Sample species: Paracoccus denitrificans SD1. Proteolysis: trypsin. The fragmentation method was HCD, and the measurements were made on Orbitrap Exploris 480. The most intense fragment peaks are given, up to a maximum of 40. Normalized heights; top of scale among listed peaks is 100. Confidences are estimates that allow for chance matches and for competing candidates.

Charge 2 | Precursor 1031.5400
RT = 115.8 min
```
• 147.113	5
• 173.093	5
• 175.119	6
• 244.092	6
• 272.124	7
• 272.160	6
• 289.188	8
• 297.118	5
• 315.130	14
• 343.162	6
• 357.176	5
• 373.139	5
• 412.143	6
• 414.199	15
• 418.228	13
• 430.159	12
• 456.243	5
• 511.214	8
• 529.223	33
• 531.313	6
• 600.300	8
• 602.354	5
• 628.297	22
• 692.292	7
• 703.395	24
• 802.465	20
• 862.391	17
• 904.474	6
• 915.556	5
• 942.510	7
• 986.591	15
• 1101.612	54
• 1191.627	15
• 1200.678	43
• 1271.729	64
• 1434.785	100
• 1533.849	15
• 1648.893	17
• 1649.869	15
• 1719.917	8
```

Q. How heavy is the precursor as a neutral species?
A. By the relation M = (m/z − 1.00728) × 2, M is 2061.065 Da.

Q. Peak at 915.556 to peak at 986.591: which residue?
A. They sit 71.035 apart, and that matches alanine (A) (residue mass 71.037).

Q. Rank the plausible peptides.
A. VGN(deam)AADVYAVDALVTAIEAAK (prob. 0.95)

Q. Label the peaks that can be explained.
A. 147.11 (y_1), 173.09 (int TA), 244.09 (int GN(deam)A), 272.12 (b_3), 272.16 (y_3-NH3), 289.19 (y_3), 315.13 (int GN(deam)AA), 343.16 (b_4), 357.18 (int AADV), 373.14 (int N(deam)AAD), 414.20 (b_5), 418.23 (y_4), 511.21 (b_6-H2O), 529.22 (b_6), 531.31 (y_5), 600.30 (a_7), 602.35 (y_6), 628.30 (b_7), 703.40 (y_7), 802.47 (y_8), 862.39 (b_9), 915.56 (y_9), 986.59 (y_10), 1101.61 (y_11), 1200.68 (y_12), 1271.73 (y_13), 1434.79 (y_14), 1533.85 (y_15), 1648.89 (y_16), 1719.92 (y_17)

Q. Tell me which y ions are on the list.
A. y1, y3, y4, y5, y6, y7, y8, y9, y10, y11, y12, y13, y14, y15, y16 and y17.